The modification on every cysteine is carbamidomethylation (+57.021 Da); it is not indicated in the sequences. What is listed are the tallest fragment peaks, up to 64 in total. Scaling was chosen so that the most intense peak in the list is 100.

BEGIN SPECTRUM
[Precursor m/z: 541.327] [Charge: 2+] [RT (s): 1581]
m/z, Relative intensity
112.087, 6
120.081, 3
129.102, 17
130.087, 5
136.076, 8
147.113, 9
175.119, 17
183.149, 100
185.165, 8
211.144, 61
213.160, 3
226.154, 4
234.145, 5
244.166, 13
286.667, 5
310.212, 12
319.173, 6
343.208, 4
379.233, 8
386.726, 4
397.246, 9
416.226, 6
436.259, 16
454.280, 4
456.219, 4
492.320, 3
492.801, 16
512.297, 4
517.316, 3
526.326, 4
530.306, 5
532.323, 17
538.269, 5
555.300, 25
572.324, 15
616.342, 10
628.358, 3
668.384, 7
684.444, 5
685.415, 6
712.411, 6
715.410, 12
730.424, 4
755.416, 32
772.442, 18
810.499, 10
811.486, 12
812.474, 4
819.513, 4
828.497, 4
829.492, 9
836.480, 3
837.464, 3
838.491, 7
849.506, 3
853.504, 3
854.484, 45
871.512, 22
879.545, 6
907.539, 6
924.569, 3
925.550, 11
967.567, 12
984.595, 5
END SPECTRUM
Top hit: PIVSLPRGSR (prob. 0.99)
Mods: none
Monoisotopic mass: 1080.6404 Da
Matched intensity: 71%
Bond coverage: 7 of 9
Residues the ladder does not order: P6-R7, G8-S9
Annotated peaks:
* 112.087 = imm(R-NH3)
* 175.119 = y(1)
* 183.149 = a(2)
* 185.165 = internal IV-CO
* 211.144 = b(2)
* 213.160 = internal IV
* 286.667 = y(5)++
* 310.212 = b(3)
* 319.173 = y(3)
* 343.208 = y(6)++
* 379.233 = b(4)-H2O
* 386.726 = y(7)++
* 397.246 = b(4)
* 436.259 = y(8)++
* 454.280 = internal SLPR
* 492.320 = b(5)-H2O
* 492.801 = y(9)++
* 532.323 = precursor-H2O++
* 555.300 = y(5)-NH3
* 572.324 = y(5)
* 668.384 = y(6)-NH3
* 685.415 = y(6)
* 755.416 = y(7)-NH3
* 772.442 = y(7)
* 853.504 = y(8)-H2O
* 854.484 = y(8)-NH3
* 871.512 = y(8)
* 879.545 = a(9)
* 907.539 = b(9)
* 967.567 = y(9)-NH3
* 984.595 = y(9)

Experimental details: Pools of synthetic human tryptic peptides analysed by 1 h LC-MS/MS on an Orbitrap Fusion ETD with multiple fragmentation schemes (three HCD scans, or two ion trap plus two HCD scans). Sample details: run type: standard. The method of fragmentation was HCD. Material: synthetic peptides.